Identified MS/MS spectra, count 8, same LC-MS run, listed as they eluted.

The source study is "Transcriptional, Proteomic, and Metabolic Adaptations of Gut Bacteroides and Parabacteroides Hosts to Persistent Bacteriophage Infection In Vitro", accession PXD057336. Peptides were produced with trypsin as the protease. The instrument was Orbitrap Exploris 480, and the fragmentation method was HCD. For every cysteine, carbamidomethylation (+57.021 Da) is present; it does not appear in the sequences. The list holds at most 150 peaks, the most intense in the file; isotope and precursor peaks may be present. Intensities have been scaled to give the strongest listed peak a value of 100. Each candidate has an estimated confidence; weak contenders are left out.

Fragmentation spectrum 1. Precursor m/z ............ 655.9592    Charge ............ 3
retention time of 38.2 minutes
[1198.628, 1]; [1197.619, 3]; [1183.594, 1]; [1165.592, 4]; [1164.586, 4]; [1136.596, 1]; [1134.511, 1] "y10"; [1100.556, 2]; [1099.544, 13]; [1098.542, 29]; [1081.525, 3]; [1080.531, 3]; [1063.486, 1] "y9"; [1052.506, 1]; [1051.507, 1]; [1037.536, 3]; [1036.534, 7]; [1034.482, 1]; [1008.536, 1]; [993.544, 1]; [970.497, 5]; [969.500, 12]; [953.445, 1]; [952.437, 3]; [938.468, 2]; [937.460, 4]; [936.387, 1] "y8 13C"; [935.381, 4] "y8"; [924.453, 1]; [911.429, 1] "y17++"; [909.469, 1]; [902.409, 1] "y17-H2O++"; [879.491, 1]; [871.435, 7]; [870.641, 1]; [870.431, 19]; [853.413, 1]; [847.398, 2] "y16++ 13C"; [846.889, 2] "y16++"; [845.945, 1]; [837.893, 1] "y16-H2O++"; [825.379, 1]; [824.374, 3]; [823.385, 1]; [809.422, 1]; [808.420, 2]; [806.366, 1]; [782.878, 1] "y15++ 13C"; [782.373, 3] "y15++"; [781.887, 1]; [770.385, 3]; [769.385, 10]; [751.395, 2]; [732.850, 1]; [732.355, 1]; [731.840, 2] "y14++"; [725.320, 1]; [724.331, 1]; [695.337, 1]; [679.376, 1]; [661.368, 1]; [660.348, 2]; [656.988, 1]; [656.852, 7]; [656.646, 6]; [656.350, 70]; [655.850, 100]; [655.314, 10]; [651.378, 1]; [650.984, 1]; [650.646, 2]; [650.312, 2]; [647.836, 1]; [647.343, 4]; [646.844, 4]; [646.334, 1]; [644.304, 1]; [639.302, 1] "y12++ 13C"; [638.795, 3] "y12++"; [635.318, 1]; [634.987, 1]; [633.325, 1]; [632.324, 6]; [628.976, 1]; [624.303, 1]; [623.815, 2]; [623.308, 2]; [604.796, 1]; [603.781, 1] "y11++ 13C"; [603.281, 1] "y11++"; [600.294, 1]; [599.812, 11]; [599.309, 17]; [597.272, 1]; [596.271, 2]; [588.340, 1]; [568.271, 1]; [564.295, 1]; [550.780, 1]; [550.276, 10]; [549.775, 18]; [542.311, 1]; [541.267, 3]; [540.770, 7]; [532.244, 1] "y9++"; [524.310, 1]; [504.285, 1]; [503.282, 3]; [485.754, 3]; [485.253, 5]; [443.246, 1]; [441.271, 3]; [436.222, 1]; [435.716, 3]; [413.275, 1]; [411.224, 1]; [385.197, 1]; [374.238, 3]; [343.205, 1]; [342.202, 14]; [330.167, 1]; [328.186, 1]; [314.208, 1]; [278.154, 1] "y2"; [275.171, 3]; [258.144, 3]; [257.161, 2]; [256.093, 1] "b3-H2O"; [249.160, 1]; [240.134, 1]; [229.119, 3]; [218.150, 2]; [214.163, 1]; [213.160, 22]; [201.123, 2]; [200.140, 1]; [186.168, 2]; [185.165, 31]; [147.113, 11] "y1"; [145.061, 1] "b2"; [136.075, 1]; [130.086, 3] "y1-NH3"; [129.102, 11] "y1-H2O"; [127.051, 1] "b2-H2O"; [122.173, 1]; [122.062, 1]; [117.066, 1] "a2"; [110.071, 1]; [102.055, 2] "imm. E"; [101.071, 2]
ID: GSEETSVAAAKPSEDNDMK
Estimated confidence: strong
Likely co-fragmented peptide: IVEVTHEEVQK, 2+, precursor 655.85. Ions: 213.160 b2 | 275.171 y2 | 342.202 b3 | 374.238 y3 | 441.271 b4 | 503.282 y4 | 632.324 y5 | 679.376 b6 | 769.385 y6 | 808.420 b7 | 870.431 y7 | 937.460 b8 | 969.500 y8 | 1036.534 b9 | 1098.542 y9 | 1164.586 b10 | 1197.619 y10

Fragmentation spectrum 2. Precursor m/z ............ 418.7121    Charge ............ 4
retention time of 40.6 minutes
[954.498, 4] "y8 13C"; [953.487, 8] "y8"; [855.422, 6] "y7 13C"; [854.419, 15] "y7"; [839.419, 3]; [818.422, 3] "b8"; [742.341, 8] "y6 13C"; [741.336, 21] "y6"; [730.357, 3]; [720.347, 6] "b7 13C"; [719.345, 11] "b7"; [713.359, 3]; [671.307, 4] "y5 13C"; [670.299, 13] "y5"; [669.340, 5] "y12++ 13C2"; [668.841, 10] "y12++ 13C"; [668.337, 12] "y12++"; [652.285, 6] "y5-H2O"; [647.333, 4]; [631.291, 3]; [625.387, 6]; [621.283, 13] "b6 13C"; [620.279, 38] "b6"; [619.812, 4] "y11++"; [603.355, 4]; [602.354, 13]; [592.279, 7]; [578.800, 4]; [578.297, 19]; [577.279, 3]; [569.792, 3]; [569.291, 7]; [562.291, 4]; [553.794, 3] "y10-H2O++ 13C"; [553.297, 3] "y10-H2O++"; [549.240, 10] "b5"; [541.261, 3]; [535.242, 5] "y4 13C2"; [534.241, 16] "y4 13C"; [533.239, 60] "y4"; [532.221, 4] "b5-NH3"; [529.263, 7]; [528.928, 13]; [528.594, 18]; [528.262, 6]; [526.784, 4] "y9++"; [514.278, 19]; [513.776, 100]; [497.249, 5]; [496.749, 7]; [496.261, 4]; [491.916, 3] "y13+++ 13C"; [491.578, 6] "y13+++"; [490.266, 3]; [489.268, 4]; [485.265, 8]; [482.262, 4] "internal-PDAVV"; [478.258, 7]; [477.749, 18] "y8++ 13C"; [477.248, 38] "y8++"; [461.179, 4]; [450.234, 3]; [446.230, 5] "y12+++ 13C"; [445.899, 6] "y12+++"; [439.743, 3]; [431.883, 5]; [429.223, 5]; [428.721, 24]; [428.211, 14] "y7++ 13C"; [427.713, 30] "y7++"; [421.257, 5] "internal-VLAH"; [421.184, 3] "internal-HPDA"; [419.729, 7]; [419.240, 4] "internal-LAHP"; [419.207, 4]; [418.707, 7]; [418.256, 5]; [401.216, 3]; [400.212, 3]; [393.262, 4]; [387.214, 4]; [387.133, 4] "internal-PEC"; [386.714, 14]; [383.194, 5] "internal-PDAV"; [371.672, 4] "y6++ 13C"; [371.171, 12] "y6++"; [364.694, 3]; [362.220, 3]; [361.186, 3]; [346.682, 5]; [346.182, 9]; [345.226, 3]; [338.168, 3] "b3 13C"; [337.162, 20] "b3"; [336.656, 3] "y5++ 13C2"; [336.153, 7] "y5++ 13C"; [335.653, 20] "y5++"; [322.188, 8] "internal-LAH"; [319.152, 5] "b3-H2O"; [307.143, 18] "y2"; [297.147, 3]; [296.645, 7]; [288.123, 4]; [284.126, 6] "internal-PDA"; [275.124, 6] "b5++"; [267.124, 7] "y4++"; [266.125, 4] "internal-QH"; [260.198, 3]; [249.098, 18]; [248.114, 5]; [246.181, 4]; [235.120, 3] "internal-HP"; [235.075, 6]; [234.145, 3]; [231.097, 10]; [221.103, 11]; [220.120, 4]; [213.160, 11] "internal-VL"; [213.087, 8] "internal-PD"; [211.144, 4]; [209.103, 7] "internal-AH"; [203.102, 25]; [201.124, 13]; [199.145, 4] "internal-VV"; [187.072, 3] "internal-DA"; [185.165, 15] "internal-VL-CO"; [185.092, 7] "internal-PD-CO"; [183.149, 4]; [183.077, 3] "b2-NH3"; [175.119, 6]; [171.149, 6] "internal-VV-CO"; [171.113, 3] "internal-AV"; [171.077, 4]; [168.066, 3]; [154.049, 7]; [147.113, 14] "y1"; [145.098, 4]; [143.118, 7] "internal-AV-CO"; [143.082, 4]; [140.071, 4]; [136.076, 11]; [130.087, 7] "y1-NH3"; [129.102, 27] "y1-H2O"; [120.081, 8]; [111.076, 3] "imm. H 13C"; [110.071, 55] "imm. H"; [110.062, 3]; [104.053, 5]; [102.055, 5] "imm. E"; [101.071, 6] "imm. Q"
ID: AQHPDAVVLAHPECK
Estimated confidence: very strong

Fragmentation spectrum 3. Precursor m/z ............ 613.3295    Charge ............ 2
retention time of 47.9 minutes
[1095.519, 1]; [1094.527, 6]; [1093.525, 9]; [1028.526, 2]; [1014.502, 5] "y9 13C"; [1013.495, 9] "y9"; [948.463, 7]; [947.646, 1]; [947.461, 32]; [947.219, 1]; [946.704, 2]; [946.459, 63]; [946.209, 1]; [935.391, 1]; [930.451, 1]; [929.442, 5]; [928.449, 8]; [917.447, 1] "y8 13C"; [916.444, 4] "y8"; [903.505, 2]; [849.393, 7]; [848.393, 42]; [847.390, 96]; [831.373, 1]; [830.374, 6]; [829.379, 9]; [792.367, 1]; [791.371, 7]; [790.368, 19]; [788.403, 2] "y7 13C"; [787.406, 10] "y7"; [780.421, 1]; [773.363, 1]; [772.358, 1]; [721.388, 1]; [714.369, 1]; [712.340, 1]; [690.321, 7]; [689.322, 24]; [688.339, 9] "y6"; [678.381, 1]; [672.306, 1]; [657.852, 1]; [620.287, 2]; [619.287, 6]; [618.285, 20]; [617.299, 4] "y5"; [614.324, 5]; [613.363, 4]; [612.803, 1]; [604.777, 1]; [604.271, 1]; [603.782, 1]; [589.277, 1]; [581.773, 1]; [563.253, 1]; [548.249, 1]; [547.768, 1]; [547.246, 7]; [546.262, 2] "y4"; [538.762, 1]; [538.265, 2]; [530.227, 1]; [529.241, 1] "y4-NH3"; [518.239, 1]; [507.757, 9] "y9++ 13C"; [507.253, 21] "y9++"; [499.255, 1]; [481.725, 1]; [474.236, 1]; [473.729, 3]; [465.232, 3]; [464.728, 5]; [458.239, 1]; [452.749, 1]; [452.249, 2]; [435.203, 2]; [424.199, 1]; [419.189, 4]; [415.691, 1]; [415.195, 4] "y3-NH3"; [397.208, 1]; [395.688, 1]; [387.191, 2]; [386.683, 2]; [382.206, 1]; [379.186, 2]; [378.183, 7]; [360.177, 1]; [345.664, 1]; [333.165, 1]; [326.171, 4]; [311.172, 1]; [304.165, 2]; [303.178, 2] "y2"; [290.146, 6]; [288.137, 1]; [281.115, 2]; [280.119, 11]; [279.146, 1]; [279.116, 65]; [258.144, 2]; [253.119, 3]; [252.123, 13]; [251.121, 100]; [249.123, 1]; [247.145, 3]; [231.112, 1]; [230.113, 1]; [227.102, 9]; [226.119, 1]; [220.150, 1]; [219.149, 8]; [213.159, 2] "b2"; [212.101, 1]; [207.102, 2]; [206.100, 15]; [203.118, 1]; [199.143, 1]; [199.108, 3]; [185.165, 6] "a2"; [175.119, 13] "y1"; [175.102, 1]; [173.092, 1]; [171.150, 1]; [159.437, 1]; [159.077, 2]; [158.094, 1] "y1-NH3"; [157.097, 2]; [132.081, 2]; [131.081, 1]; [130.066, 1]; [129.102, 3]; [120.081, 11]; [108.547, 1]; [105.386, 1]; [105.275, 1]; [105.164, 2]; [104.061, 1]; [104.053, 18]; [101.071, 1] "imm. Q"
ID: VLPEVAANEQR
Estimated confidence: strong
Likely co-fragmented peptide: MFVGTAAQEDR, 2+, precursor 612.79. Ions: 279.116 b2 | 290.146 y2 | 378.183 b3 | 419.189 y3 | 435.203 b4 | 547.246 y4 | 618.285 y5 | 689.322 y6 | 790.368 y7 | 847.390 y8 | 946.459 y9 | 1093.525 y10

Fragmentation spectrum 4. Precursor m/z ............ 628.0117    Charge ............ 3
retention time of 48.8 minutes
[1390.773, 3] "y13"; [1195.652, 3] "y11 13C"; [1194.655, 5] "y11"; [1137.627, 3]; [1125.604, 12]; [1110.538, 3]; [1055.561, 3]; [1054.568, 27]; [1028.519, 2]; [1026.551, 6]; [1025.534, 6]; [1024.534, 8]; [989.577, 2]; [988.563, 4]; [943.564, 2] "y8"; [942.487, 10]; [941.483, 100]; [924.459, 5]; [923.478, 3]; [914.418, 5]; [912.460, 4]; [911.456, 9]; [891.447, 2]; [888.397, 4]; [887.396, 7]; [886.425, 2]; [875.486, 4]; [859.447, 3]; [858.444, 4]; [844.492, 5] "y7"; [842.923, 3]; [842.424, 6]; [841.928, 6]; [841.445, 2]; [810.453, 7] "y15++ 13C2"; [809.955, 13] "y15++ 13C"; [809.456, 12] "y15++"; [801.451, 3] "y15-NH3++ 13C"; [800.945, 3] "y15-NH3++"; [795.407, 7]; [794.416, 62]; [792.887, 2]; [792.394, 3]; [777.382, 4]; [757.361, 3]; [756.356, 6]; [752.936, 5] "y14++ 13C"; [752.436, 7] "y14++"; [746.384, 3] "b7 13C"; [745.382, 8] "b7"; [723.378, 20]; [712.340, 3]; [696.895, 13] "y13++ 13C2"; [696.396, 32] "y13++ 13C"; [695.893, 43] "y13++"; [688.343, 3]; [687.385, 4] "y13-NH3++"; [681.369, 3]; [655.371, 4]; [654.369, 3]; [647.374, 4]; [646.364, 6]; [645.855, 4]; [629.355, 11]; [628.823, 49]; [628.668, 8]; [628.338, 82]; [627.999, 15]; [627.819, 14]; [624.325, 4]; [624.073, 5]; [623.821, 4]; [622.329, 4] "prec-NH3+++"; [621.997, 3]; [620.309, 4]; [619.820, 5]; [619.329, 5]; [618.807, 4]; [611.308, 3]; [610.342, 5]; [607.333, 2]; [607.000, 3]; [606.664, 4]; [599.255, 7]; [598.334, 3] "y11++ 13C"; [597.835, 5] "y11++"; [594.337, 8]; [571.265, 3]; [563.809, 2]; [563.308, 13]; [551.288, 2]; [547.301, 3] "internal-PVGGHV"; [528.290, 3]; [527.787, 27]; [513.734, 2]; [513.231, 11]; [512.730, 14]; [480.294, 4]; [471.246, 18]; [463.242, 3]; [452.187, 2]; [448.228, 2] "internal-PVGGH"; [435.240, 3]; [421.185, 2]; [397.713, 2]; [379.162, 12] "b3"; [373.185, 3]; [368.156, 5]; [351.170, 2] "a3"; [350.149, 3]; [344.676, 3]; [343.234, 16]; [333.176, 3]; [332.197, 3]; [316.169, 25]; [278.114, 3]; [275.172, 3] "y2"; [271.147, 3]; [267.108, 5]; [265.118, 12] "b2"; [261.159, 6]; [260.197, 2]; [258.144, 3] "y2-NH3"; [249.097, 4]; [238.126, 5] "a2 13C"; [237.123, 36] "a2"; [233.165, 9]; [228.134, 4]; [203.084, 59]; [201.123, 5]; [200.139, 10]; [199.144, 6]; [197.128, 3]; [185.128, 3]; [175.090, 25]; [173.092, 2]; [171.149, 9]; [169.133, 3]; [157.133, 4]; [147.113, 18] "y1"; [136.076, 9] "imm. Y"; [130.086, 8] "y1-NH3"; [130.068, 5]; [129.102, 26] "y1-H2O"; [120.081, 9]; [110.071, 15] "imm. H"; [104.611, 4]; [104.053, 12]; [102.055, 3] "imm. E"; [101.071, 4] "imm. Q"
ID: TYNLPVGGHVVVENKQK
Estimated confidence: very strong
Likely co-fragmented peptide: TEHMFFEGEK, 2+, precursor 627.78. Ions: 333.176 y3 | 368.156 b3 | 756.356 y6 | 887.396 y7

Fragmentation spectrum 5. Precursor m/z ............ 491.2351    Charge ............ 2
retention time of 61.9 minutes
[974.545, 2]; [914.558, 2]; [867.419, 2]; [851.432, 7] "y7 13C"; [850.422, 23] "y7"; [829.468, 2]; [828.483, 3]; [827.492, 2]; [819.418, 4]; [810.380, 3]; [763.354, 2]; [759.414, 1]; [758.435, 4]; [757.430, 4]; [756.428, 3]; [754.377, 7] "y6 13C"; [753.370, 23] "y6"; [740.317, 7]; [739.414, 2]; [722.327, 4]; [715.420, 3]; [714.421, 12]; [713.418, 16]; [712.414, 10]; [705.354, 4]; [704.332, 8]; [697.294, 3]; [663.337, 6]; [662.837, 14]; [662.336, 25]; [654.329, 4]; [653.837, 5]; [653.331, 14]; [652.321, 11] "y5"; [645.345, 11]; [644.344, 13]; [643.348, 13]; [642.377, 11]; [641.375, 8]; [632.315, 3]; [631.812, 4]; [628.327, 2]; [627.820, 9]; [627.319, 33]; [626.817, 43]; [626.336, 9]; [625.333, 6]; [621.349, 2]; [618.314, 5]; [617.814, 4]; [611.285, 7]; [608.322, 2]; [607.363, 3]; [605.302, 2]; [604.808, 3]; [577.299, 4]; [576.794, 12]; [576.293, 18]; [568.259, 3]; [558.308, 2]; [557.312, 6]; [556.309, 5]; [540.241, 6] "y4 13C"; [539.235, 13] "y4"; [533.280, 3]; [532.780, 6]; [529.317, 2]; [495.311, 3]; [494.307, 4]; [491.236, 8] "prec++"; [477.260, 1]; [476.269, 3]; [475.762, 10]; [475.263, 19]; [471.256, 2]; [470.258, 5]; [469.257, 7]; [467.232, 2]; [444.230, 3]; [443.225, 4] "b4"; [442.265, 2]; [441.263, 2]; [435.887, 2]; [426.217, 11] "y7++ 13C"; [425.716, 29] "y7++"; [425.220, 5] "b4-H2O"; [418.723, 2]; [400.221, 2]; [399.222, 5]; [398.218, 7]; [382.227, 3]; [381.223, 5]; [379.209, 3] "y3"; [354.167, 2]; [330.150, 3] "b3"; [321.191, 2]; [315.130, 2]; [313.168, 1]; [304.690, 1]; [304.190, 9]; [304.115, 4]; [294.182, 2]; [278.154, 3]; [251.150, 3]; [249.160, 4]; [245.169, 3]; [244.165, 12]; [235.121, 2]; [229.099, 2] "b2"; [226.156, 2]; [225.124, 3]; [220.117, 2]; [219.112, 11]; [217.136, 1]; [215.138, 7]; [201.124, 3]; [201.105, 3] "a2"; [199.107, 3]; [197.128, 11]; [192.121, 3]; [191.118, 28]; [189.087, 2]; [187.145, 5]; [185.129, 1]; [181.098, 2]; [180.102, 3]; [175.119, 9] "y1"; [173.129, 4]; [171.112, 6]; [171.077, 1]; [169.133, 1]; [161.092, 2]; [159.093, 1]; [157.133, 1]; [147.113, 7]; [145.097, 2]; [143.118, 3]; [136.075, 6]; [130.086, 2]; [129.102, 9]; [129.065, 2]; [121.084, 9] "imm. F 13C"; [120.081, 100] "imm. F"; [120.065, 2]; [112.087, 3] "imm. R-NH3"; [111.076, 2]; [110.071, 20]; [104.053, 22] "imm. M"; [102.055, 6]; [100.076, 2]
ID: MPTICGFR
Estimated confidence: very strong
Likely co-fragmented peptide: KGAEGLSIAFLHPK, 3+, precursor 489.95. Ions: 147.113 y1 | 244.165 y2 | 381.223 y3 | 494.307 y4 | 556.309 b6 | 641.375 y5 | 712.414 y6 | 756.428 b8

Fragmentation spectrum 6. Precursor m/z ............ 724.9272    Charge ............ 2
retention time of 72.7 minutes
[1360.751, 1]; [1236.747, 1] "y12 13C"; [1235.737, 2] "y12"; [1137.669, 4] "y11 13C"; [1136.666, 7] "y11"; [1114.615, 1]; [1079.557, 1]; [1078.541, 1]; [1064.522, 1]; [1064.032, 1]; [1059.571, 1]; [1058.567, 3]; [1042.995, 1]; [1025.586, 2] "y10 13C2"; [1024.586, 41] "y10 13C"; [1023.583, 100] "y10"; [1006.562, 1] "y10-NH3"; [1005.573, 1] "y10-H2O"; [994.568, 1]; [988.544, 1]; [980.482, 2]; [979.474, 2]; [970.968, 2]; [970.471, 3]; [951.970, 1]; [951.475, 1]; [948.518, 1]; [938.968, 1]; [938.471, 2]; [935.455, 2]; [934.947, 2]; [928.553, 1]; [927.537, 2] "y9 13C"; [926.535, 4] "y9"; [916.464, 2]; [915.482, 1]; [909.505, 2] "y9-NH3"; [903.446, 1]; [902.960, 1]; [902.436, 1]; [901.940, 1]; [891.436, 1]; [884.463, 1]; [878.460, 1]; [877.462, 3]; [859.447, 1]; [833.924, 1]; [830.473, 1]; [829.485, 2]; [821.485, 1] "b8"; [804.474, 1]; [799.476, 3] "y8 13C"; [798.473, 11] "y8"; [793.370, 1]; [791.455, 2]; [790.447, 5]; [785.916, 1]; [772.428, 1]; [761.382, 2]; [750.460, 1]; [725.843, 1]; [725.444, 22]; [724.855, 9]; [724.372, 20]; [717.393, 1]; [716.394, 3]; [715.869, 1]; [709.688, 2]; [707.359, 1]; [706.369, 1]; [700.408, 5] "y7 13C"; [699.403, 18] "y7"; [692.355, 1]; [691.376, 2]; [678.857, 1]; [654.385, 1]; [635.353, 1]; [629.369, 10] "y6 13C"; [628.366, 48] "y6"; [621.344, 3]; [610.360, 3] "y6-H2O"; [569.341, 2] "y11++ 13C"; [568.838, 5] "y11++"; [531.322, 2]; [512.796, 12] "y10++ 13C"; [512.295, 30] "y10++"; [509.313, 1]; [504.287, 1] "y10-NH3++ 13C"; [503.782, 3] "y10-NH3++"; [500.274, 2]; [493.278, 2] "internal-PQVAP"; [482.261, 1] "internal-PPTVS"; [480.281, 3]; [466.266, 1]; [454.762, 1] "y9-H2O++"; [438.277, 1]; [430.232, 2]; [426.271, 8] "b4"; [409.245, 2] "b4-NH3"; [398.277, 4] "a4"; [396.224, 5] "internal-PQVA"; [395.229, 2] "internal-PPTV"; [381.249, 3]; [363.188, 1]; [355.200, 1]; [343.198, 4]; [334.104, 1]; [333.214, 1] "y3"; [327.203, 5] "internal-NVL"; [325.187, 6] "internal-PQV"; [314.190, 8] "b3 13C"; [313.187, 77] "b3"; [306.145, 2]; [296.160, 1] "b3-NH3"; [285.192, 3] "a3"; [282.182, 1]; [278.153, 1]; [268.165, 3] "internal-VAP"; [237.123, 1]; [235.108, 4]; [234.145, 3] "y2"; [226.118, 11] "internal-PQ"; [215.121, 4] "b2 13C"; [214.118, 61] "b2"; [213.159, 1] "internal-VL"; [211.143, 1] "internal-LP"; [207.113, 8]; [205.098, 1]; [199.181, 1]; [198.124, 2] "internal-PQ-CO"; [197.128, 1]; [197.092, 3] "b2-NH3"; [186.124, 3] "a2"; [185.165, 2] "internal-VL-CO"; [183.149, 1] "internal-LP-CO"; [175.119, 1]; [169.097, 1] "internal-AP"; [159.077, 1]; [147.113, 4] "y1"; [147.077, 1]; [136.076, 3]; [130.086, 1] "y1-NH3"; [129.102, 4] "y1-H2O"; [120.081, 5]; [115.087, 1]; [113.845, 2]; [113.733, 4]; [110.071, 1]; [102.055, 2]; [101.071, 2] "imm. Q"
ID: VNVLPQVAPPTVSK
Estimated confidence: very strong

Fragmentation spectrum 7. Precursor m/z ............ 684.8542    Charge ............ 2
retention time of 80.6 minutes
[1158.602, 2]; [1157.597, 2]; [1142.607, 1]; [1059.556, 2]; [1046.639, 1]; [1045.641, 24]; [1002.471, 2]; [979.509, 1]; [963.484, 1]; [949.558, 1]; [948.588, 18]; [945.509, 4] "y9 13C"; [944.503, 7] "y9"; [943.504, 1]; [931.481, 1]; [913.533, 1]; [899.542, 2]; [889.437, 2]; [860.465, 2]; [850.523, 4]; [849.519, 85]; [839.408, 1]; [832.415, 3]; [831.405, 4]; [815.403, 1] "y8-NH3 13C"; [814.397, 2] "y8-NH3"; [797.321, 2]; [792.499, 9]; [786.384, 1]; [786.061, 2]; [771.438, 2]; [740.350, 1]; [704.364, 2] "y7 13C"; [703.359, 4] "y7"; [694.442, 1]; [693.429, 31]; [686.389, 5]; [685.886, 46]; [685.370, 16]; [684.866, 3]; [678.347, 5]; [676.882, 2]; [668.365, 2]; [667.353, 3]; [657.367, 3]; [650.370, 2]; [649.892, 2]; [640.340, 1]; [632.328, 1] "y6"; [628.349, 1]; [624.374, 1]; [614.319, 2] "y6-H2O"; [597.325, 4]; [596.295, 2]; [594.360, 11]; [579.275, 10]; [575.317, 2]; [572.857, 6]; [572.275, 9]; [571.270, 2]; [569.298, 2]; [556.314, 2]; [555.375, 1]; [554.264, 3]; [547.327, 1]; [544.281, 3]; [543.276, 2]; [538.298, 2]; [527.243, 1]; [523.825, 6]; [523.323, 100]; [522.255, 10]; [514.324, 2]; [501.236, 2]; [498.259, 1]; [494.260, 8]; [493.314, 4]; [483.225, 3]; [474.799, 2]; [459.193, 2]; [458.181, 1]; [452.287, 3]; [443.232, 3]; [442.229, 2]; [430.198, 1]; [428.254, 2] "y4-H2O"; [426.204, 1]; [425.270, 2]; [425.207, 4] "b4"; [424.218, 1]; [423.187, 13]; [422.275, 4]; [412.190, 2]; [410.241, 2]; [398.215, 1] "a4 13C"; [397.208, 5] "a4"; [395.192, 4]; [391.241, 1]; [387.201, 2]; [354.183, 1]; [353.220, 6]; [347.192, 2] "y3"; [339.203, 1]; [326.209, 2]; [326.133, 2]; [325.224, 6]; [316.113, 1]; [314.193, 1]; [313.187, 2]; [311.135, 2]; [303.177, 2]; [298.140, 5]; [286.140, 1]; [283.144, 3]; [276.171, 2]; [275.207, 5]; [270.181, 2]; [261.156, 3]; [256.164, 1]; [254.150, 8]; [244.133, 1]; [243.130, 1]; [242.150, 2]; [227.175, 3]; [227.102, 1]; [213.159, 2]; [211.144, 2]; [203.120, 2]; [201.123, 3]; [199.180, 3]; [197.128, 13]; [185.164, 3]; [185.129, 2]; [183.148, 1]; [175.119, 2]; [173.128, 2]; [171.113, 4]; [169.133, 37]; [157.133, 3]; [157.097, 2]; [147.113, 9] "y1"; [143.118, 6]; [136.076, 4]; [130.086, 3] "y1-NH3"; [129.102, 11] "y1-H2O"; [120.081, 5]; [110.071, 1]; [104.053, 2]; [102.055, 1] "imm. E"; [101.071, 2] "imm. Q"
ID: (pyro)-QEAILQADAVAEK
Estimated confidence: strong

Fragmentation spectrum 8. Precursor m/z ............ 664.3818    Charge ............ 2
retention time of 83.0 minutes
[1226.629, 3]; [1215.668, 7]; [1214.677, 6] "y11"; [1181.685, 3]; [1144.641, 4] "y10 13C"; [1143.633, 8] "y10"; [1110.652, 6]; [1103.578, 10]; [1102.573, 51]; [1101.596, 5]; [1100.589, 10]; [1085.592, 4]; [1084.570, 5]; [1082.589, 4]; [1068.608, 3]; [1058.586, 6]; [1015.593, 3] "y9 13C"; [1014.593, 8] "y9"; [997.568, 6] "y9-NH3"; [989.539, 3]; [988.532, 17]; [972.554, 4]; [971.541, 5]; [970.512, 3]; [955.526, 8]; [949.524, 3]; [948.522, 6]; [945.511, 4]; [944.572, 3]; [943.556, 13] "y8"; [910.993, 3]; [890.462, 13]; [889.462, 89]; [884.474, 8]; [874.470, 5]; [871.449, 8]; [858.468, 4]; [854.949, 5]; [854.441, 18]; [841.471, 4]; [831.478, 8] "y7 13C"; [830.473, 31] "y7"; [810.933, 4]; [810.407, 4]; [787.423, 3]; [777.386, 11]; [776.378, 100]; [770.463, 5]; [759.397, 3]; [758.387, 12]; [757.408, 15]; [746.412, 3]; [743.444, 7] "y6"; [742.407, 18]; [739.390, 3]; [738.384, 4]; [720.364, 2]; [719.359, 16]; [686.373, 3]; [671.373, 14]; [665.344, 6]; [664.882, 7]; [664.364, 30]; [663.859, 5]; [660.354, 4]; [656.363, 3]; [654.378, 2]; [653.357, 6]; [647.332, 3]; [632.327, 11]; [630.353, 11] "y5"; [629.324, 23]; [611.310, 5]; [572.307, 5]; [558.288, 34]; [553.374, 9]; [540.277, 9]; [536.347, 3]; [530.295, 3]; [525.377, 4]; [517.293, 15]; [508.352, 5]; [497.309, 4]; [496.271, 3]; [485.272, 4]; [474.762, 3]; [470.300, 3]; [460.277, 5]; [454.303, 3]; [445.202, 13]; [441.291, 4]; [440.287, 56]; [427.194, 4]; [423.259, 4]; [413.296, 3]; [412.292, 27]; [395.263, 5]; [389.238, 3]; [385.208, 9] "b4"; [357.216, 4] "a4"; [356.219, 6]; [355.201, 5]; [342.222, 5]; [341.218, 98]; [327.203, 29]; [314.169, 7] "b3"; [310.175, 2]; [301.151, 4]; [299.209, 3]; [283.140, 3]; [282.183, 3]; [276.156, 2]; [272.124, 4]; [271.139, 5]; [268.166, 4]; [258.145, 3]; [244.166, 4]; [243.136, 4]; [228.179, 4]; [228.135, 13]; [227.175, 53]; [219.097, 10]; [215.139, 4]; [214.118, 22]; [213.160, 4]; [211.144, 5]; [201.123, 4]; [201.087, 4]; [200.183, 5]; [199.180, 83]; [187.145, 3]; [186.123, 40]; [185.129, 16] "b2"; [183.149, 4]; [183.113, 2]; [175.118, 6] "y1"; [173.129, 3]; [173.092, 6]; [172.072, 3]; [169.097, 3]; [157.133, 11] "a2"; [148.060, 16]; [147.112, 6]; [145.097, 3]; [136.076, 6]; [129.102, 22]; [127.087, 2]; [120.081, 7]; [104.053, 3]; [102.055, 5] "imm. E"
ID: IAEAISLINEVR
Estimated confidence: strong
Likely co-fragmented peptide: IINVLGSDGKLAE, 2+, precursor 664.88. Ions: 148.060 y1 | 219.097 y2 | 227.175 b2 | 341.218 b3 | 440.287 b4 | 460.277 y4 | 553.374 b5 | 632.327 y6 | 719.359 y7 | 776.378 y8 | 889.462 y9 | 988.532 y10 | 1102.573 y11 | 1110.652 b11 | 1181.685 b12